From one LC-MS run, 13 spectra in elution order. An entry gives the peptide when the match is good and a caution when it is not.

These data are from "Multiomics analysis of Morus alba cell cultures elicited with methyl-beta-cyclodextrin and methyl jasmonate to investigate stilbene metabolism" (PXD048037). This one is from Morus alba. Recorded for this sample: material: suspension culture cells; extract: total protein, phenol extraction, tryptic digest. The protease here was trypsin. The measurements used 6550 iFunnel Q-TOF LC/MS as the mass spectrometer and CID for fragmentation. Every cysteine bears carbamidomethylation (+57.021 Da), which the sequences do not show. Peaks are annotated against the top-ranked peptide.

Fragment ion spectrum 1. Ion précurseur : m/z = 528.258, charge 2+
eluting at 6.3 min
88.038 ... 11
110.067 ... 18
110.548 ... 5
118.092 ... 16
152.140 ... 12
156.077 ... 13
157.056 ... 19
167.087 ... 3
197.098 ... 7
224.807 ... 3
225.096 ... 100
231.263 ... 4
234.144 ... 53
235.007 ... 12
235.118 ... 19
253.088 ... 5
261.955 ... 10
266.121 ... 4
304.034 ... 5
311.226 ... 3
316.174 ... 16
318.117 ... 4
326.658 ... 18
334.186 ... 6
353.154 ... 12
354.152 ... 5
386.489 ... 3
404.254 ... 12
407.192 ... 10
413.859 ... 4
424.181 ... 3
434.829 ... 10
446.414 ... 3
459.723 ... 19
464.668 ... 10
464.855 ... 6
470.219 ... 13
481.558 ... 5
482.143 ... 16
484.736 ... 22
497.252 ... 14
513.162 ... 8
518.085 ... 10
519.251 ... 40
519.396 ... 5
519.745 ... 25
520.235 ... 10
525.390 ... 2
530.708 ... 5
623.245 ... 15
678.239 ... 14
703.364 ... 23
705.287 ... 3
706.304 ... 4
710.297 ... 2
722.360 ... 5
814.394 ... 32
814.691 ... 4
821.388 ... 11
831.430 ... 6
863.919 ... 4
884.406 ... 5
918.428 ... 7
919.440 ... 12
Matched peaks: 225.096 b(2), 234.144 y(2), 519.251 parent-H2O²⁺, 814.394 y(8)-NH3, 519.745 parent-NH3²⁺, 703.364 y(7), 484.736 y(9)²⁺, 470.219 internal-PSDGI, 353.154 b(3), 404.254 y(4), 88.038 imm D, 831.430 y(8), 266.121 internal-HQ, 318.117 b(6)-NH3²⁺
Plausible peptides:
- SHQPSDGISK, very low
- HPVVNSSCR, very low
The fragments do not clearly separate these candidates.

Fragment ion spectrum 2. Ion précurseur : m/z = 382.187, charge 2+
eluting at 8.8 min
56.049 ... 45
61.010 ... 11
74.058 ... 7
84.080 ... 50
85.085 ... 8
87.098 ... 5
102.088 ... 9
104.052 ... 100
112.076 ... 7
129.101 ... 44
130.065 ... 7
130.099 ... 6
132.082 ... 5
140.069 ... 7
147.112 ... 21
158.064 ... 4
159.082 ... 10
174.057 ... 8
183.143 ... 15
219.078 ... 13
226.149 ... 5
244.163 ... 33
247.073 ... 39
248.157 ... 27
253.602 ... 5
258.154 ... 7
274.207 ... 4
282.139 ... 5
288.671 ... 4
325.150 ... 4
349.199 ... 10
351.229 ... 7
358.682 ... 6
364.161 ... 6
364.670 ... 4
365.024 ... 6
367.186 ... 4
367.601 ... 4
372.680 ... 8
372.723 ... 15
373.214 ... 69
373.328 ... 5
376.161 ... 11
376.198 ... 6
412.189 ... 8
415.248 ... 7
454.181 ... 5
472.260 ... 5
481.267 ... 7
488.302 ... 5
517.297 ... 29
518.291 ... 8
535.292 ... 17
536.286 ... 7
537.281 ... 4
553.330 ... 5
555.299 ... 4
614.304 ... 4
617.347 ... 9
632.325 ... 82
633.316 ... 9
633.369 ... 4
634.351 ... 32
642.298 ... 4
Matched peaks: 104.052 imm M, 632.325 y(6), 84.080 imm K-NH3, 129.101 y(1)-H2O, 247.073 b(2), 517.297 y(5), 248.157 y(2), 147.112 y(1), 219.078 a(2), 74.058 imm T, 614.304 y(6)-H2O
Plausible peptides:
- MDTPATK, very low

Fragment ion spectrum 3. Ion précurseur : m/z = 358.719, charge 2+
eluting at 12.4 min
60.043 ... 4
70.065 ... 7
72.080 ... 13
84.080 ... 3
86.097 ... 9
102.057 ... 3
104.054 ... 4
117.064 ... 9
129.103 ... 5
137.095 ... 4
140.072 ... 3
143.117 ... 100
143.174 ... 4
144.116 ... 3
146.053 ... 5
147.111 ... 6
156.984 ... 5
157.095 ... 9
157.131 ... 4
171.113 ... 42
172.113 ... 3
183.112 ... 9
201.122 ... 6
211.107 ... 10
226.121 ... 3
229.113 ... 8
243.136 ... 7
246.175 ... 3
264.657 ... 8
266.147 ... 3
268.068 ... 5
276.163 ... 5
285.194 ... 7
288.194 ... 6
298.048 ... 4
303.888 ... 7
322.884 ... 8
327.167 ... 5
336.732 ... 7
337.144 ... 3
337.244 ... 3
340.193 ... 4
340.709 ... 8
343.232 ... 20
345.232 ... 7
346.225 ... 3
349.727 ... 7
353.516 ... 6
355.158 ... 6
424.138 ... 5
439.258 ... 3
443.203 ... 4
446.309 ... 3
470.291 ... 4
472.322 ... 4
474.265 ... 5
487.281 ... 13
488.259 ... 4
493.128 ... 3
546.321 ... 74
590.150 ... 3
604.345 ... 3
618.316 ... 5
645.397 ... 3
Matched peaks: nothing assigned
Plausible peptides: none found

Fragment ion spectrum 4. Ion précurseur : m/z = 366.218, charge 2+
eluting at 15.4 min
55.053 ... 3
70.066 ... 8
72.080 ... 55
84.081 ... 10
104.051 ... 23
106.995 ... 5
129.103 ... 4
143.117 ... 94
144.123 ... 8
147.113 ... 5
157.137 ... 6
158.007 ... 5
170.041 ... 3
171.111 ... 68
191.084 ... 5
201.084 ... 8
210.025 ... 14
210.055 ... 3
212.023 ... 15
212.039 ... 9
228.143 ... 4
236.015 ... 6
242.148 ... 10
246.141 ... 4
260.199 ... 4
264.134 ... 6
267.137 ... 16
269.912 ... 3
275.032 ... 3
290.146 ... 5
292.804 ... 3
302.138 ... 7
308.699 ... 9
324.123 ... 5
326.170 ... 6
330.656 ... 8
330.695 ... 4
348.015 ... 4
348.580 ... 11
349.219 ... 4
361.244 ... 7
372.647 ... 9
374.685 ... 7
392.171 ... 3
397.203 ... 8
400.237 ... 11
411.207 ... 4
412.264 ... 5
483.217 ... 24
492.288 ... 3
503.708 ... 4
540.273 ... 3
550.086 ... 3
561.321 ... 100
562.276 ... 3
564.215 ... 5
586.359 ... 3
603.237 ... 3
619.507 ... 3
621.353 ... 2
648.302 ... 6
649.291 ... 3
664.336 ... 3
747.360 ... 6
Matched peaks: 561.321 y(5), 143.117 a(2), 171.111 b(2), 72.080 imm V, 242.148 b(3), 84.081 imm K-NH3, 201.084 internal-AE, 361.244 y(3), 147.113 y(1), 129.103 y(1)-H2O, 260.199 y(2), 330.695 y(6)²⁺
Plausible peptides:
- AVAETLK, medium

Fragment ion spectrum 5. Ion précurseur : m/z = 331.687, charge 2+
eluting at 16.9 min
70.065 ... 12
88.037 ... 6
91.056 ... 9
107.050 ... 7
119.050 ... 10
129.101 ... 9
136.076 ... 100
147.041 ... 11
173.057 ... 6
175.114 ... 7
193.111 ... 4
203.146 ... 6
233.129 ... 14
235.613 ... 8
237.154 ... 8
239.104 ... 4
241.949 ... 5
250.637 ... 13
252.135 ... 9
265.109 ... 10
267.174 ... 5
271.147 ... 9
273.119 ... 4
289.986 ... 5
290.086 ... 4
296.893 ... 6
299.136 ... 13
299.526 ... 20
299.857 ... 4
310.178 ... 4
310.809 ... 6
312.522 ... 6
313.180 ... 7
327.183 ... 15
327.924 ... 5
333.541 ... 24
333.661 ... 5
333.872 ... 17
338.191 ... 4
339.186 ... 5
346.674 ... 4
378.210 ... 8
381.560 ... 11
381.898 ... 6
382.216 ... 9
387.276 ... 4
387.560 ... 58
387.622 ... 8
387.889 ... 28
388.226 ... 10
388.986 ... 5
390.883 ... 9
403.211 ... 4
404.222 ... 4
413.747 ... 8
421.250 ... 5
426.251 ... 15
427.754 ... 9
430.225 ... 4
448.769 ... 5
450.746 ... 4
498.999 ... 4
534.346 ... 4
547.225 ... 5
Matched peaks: nothing assigned
Plausible peptides: unidentified

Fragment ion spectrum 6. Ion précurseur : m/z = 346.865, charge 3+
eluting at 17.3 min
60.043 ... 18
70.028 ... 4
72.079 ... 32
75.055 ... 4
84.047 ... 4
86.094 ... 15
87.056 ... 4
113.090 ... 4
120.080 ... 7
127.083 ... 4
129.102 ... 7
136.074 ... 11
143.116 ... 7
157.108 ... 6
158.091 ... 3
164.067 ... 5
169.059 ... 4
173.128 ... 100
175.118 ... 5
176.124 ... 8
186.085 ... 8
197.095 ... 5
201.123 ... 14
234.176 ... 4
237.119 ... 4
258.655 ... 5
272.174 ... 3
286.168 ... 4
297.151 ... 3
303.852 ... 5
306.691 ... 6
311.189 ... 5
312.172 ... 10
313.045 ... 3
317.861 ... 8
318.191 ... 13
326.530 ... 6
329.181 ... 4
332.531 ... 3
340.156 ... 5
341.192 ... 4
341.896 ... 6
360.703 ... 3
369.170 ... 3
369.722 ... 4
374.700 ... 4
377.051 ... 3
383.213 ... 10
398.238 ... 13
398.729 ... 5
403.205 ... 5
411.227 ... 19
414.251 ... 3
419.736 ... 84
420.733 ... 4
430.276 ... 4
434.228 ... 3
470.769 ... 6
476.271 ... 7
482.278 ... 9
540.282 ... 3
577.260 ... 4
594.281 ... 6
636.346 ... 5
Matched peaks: nothing assigned
Plausible peptides: unidentified

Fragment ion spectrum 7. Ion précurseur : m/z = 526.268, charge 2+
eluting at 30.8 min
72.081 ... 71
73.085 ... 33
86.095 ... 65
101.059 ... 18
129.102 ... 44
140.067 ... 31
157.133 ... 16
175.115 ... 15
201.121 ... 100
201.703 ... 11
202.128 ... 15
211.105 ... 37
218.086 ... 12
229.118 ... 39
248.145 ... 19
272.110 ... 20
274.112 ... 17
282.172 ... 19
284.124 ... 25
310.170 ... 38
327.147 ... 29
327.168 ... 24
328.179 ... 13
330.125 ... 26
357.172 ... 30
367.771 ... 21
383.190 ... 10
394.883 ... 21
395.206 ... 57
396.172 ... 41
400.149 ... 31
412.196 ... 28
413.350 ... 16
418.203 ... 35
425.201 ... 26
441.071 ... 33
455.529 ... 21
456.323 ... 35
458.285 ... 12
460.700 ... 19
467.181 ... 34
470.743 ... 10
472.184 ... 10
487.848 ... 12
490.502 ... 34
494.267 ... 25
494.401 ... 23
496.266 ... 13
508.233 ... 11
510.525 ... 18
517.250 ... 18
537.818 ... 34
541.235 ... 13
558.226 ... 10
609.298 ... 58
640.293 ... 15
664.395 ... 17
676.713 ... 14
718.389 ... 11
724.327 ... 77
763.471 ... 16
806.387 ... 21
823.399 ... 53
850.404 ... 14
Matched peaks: nothing assigned
Plausible peptides: none found

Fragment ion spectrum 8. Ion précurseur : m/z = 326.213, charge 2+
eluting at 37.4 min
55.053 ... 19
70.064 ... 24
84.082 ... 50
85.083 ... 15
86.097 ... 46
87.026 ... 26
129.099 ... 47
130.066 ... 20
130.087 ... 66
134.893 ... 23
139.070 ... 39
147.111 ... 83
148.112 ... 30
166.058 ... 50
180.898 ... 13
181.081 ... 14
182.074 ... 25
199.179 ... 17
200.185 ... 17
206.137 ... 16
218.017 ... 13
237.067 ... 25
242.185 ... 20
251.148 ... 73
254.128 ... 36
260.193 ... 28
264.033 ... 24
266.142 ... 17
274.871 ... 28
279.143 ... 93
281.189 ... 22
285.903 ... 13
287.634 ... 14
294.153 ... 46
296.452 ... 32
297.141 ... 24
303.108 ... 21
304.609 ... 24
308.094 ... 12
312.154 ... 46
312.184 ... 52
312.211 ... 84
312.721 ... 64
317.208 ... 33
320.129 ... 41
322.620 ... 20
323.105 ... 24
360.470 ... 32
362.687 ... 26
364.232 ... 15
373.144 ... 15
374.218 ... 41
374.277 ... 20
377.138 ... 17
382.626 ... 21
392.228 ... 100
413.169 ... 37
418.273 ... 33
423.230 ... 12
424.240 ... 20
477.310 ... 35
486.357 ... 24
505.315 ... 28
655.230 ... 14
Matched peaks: nothing assigned
Plausible peptides: no peptide assigned

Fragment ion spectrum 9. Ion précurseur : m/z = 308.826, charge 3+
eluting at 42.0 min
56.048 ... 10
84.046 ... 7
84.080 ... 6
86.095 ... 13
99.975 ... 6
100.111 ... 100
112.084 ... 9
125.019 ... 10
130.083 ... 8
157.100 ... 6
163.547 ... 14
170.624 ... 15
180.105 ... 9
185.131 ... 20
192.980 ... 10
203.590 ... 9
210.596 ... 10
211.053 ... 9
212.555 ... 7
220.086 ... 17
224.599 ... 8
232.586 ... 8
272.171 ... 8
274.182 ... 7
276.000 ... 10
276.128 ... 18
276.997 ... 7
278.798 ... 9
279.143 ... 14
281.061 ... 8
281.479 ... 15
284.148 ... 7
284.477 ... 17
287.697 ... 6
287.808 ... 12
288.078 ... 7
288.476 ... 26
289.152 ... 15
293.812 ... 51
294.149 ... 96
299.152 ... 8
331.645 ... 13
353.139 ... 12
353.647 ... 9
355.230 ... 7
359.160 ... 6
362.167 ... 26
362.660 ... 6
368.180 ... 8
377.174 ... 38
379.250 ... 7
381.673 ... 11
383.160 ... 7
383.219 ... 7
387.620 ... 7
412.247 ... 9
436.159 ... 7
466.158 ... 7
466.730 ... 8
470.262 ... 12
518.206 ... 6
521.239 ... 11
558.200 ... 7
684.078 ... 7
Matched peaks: nothing assigned
Plausible peptides: no reliable match

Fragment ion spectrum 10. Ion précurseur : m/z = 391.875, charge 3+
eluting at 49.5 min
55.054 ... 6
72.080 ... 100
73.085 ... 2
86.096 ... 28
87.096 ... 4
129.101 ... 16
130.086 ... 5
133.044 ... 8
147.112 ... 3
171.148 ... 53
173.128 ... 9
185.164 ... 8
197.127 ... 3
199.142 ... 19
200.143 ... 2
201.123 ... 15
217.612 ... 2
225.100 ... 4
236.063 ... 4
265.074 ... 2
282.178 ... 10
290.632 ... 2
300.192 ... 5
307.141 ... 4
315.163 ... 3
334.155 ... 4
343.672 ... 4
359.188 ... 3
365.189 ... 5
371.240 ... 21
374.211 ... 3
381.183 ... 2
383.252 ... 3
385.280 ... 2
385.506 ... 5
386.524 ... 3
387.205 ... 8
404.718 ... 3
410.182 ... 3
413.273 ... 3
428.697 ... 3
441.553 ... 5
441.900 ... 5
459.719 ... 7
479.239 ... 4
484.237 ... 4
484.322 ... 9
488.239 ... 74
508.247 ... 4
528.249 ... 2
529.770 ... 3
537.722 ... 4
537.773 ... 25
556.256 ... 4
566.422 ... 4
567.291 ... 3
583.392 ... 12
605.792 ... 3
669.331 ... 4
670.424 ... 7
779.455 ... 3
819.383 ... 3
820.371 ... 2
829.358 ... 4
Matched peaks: nothing assigned
Plausible peptides: not identified

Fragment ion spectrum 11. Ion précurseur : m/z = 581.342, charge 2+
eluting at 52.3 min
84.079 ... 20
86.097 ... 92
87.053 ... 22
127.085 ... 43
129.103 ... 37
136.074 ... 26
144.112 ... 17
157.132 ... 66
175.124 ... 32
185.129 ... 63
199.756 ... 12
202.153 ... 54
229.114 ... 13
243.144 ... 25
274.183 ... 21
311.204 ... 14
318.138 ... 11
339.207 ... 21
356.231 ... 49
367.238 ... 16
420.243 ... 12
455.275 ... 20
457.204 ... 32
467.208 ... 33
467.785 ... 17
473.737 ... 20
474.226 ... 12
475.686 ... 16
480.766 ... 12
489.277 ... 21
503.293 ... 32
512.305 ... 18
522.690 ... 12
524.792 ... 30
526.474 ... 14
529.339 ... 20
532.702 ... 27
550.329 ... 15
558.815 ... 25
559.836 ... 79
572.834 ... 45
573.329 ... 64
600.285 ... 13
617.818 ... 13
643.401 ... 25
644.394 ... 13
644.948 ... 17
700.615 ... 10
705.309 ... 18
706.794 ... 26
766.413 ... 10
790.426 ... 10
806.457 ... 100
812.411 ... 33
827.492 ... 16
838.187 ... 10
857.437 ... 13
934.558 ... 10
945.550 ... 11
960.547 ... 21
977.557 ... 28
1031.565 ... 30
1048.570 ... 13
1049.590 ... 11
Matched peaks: nothing assigned
Plausible peptides: unknown

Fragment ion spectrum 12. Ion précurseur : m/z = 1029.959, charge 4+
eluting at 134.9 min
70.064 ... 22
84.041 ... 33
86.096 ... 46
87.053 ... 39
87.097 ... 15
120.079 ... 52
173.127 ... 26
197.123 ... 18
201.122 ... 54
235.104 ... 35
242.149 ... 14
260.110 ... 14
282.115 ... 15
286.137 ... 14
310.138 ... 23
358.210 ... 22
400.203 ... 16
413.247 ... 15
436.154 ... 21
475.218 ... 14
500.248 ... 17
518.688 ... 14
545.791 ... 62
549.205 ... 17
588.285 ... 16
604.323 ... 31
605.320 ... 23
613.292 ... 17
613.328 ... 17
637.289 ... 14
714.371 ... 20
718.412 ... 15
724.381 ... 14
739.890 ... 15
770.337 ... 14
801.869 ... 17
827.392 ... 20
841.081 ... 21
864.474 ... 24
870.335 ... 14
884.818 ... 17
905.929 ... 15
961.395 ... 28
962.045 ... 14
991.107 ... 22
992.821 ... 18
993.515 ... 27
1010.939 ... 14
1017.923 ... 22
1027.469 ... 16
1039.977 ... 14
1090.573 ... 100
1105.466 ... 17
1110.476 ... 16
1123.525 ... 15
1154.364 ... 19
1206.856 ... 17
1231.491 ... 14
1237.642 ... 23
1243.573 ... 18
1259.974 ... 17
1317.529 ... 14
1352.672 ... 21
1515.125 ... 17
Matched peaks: nothing assigned
Plausible peptides: none found

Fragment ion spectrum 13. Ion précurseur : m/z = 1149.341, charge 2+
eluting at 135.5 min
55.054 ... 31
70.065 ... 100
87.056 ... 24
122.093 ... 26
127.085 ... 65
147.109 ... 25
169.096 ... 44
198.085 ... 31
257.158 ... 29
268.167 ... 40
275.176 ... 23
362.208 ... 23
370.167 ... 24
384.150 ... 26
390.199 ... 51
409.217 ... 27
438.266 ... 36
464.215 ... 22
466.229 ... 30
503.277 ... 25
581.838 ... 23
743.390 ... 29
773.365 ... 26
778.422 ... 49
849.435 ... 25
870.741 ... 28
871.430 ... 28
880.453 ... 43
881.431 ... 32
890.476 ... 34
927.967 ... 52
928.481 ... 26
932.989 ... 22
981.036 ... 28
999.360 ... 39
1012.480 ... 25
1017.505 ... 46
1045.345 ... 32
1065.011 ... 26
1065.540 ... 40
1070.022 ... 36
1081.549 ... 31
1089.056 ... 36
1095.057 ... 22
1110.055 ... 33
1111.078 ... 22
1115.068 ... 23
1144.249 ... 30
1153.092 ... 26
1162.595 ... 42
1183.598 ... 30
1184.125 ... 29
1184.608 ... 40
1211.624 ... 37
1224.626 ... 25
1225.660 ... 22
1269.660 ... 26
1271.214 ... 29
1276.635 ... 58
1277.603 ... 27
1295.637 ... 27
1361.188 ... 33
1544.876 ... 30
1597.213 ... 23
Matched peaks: nothing assigned
Plausible peptides: no peptide assigned